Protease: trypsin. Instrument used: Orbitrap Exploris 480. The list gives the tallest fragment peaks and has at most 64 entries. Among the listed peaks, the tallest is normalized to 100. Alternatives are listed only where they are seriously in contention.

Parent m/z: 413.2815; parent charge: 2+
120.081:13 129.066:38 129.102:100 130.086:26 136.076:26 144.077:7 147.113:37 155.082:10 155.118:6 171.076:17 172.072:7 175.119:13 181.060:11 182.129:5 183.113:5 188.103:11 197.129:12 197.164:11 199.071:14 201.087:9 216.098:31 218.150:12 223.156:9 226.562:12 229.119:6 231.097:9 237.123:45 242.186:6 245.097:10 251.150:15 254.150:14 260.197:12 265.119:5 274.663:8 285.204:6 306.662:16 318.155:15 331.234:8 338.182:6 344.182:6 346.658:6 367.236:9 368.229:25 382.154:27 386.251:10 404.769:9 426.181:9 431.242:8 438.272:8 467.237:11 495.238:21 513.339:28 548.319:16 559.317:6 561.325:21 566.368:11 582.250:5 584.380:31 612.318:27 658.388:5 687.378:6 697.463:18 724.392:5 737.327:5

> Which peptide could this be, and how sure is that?
#1 KLAPGVLK (high)

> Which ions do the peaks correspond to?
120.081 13 ?
129.066 38 ?
129.102 100 y1-H2O
130.086 26 y1-NH3
136.076 26 ?
144.077 7 ?
147.113 37 y1
155.082 10 ?
155.118 6 ?
171.076 17 ?
172.072 7 ?
175.119 13 ?
181.060 11 ?
182.129 5 ?
183.113 5 ?
188.103 11 ?
197.129 12 b4-NH3++
197.164 11 ?
199.071 14 ?
201.087 9 ?
216.098 31 ?
218.150 12 ?
223.156 9 ?
226.562 12 ?
229.119 6 ?
231.097 9 ?
237.123 45 ?
242.186 6 b2
245.097 10 ?
251.150 15 ?
254.150 14 ?
260.197 12 y2
265.119 5 ?
274.663 8 ?
285.204 6 ?
306.662 16 ?
318.155 15 ?
331.234 8 ?
338.182 6 ?
344.182 6 ?
346.658 6 ?
367.236 9 ?
368.229 25 ?
382.154 27 ?
386.251 10 ?
404.769 9 prec-NH3++
426.181 9 ?
431.242 8 ?
438.272 8 ?
467.237 11 ?
495.238 21 ?
513.339 28 y5
548.319 16 ?
559.317 6 ?
561.325 21 ?
566.368 11 b6
582.250 5 ?
584.380 31 y6
612.318 27 ?
658.388 5 ?
687.378 6 ?
697.463 18 y7
724.392 5 ?
737.327 5 ?